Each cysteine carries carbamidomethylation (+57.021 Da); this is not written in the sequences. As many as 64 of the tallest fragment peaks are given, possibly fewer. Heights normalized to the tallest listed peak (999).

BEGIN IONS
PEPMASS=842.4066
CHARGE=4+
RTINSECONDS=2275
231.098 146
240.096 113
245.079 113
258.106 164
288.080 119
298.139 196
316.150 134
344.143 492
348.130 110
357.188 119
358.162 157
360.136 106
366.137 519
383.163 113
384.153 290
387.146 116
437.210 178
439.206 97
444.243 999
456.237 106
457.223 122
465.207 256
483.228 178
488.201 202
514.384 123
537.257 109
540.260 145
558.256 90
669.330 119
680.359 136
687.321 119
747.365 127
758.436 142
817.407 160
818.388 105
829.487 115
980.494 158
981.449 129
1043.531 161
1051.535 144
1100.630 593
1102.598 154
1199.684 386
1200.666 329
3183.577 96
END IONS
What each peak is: {"y4": 444.24, "y6": 680.36, "y8": 980.49, "b3": 344.14, "b4": 457.22, "b6": 687.32, "b5-H2O": 540.26, "a3": 316.15, "internal DGD": 288.08, "internal PEA": 298.14, "internal DEI": 358.16, "internal TEE": 360.14, "internal EEQ": 387.15, "internal VYHH": 537.26}
Top candidate: VDEITEEQVLDGDVQELM[+15.9949]DLVYHHVPEAK (low, 60%); or anything else (low, 40%)
Measured neutral mass: 3365.597 Da

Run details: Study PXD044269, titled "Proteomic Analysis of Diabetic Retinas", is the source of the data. Origin (species): Mus musculus. Sample conditions: strain: C57BL/6J; material: retina; extract: global proteome (no glycan enrichment). The protease used was trypsin. Measurements were performed with LTQ Orbitrap Velos as the instrument.